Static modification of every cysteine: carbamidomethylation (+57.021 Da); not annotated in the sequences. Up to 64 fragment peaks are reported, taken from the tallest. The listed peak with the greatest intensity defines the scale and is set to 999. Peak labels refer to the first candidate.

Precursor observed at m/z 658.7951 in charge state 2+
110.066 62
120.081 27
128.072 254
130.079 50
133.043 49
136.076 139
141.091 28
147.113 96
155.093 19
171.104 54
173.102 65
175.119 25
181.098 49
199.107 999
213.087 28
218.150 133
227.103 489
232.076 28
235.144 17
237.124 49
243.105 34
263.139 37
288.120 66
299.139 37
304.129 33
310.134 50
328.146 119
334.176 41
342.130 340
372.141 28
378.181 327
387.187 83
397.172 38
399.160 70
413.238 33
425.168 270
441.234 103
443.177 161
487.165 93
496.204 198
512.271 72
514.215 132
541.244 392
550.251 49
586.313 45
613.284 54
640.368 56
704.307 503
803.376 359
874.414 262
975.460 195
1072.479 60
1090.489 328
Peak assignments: 147.113 [y1] | 218.150 [y2] | 378.181 [y3] | 541.244 [y4] | 704.307 [y5] | 803.376 [y6] | 874.414 [y7] | 975.460 [y8] | 1090.489 [y9] | 227.103 [b2] | 342.130 [b3] | 443.177 [b4] | 514.215 [b5] | 613.284 [b6] | 1072.479 [y9-H2O] | 425.168 [b4-H2O] | 496.204 [b5-H2O] | 199.107 [a2] | 232.076 [int(CA)] | 235.144 [int(VY-CO)] | 263.139 [int(VY)] | 288.120 [int(DTA)] | 334.176 [int(AVY)] | 387.187 [int(DTAV)] | 487.165 [int(YYC)] | 133.043 [imm. C(cam)] | 136.076 [imm. Y]
Shortlist: {"[Delta:H(2)C(2)]-AEDTAVYYCAK": "high, 90%"}
Modifications: an acetaldehyde adduct on the N-terminus; Calculated monoisotopic mass: 1315.5755 Da; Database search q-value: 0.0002

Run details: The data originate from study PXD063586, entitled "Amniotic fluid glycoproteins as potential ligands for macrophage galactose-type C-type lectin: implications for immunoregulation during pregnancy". Taxonomy: Homo sapiens. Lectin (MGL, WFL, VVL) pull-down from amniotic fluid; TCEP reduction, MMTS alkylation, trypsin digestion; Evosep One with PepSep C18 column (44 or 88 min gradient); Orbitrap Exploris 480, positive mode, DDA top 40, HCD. Sample conditions: material: amniotic fluid. Protease used: trypsin. Recorded on Orbitrap Exploris 480.